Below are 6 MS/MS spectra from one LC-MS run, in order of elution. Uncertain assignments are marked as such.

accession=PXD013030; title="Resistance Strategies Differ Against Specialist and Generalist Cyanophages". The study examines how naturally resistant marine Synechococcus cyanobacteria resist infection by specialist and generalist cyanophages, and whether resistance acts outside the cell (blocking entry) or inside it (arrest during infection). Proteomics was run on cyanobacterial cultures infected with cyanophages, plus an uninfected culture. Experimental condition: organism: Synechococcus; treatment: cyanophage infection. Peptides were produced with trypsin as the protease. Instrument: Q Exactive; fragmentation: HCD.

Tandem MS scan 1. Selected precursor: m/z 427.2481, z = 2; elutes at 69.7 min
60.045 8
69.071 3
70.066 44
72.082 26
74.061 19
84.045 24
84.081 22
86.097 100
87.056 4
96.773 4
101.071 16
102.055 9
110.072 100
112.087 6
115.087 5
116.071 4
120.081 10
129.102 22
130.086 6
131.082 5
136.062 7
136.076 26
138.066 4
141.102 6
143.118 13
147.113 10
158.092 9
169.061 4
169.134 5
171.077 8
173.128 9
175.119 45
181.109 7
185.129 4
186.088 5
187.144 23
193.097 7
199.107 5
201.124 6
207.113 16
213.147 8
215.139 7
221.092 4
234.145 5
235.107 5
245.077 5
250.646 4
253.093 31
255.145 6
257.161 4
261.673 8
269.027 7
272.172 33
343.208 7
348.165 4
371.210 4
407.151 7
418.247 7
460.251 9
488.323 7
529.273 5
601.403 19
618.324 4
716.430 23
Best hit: HDLTLVR
Probability correct: 95%
Bond coverage: 4 of 6 | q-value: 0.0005 | Cleavage: one end was not made by the enzyme
Fragment ions:
ion	m/z
y1 +R	175.119
y4 +TLV	488.323
y5 +L	601.403
y6 +D	716.430
b2 +HD	253.093
y1-NH3	158.092
y2-NH3	257.161
b3-H2O	348.165
parent-H2O^2+	418.247
int. LT-CO	187.144
int. LT	215.139
imm V	72.082
imm T	74.061
imm L/I	86.097
imm H	110.072
imm R-NH3	112.087

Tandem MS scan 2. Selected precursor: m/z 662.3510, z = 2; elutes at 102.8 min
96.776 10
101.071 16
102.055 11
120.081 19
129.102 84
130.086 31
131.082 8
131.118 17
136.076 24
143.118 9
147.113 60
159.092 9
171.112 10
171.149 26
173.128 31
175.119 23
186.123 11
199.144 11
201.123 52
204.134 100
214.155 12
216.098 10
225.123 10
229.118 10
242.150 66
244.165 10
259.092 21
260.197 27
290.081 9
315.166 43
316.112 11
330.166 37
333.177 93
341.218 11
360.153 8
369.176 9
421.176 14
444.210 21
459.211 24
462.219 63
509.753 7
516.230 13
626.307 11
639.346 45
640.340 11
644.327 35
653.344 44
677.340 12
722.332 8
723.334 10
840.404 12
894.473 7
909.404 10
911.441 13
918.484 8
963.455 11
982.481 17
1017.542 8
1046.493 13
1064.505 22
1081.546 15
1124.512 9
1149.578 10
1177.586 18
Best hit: LQVAAYGAM(ox)QVR selected as M+1
Probability correct: 90%
Bond coverage: 6 of 11
Fragment ions:
ion	m/z
y1 +R	175.119
y6	677.340
y7 +Y	840.404
y8 +A	911.441
y9 +A	982.481
y10 +V	1081.546
b2 +LQ	242.150
b3 +V	341.218
y9-CH4SO	918.484
y10-CH4SO	1017.542
b2-NH3	225.123
a2	214.155
imm Q	101.071
imm Y	136.076

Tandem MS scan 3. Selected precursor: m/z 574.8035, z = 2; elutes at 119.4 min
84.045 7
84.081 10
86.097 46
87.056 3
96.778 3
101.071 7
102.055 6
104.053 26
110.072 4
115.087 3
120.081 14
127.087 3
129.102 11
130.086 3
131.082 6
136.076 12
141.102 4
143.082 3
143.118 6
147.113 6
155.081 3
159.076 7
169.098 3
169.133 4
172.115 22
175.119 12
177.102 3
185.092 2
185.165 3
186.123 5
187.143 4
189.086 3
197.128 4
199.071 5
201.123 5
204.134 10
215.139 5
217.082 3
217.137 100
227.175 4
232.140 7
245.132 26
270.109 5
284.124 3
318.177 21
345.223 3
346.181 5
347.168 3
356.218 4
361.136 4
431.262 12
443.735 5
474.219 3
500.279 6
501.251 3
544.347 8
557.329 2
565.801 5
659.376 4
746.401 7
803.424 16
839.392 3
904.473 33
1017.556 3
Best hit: not identified

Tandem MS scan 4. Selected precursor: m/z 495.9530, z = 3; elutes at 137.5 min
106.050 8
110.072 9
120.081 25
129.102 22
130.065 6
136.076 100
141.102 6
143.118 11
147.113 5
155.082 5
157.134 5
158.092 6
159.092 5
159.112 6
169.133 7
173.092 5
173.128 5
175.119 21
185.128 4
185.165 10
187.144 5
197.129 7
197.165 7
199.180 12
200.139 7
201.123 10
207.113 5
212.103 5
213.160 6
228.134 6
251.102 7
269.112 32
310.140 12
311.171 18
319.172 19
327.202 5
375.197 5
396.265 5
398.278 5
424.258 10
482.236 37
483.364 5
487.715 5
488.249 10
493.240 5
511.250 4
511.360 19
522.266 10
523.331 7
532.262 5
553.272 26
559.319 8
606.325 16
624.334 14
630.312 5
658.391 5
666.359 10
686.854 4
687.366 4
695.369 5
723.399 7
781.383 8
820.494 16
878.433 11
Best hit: unknown

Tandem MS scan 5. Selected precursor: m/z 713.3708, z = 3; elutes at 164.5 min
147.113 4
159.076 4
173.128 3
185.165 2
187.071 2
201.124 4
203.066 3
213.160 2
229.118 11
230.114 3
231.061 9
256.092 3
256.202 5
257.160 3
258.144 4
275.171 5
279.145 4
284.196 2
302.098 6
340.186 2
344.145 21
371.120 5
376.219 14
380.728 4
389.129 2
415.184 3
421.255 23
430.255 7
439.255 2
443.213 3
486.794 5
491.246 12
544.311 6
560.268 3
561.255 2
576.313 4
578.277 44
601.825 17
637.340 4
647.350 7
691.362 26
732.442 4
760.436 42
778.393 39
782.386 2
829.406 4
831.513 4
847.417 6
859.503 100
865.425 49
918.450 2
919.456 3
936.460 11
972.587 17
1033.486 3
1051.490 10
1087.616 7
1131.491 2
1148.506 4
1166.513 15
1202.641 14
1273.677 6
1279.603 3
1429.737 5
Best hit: (cam)-LLHPELVIDDASSLSDTQK
Probability correct: 45%
Other candidates: LLH(cam)PELVIDDASSLSDTQK, probability 10%
Fragment ions, assuming the first:
ion	m/z
y1 +K	147.113
y2 +Q	275.171
y3 +T	376.219
y4 +D	491.246
y5 +S	578.277
y6 +L	691.362
y7 +S	778.393
y8 +S	865.425
y9 +A	936.460
y10 +D	1051.490
y11 +D	1166.513
y12 +I	1279.603
b2 +(cam)-LL	284.196
b3 +H	421.255
b5 +PE	647.350
b6 +L	760.436
b7 +V	859.503
b7^2+	430.255
b8 +I	972.587
b8^2+	486.794
b9 +D	1087.616
b9^2+	544.311
b10 +D	1202.641
b10^2+	601.825
b11 +A	1273.677
b11^2+	637.340
y2-H2O	257.160
y2-NH3	258.144
y5-H2O	560.268
y5-NH3	561.255
y8-H2O	847.417
y9-H2O	918.450
y10-H2O	1033.486
y11-H2O	1148.506
b13-H2O	1429.737
a2	256.202
a6	732.442
a7	831.513
int. AS	159.076
int. SL-CO	173.128
int. LV-CO	185.165
int. DA	187.071
int. SL	201.124
int. SD	203.066
int. LV	213.160
int. ID	229.118
int. TQ	230.114
int. DD	231.061
int. DDA	302.098
int. PEL	340.186
int. IDD	344.145
int. DDAS	389.129
int. IDDA	415.184
int. PELV	439.255
int. VIDD	443.213

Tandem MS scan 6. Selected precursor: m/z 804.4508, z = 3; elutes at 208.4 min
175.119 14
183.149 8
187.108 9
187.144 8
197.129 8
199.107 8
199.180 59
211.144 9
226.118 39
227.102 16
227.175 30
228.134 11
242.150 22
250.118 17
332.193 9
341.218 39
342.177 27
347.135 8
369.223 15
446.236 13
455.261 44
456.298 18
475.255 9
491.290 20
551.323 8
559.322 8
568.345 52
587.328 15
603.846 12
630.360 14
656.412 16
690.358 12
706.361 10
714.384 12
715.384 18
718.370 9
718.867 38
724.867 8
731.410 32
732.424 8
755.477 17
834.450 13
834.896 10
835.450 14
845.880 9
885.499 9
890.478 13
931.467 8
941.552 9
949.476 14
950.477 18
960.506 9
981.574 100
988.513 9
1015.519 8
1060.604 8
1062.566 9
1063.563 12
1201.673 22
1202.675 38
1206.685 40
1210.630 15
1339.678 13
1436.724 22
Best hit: (cam)-VGQILYPIYTPQPEVSIPALR
Probability correct: 65%
Fragment ions:
ion	m/z
y1 +R	175.119
y4 +PAL	456.298
y6 +SI	656.412
y7 +V	755.477
y9 +PE	981.574
y9^2+	491.290
y11 +PQ	1206.685
y11^2+	603.846
b3 +(cam)-VGQ	342.177
b4 +I	455.261
b5 +L	568.345
b6 +Y	731.410
b8 +PI	941.552
b5-NH3	551.323
b6-NH3	714.384
int. PIYT	475.255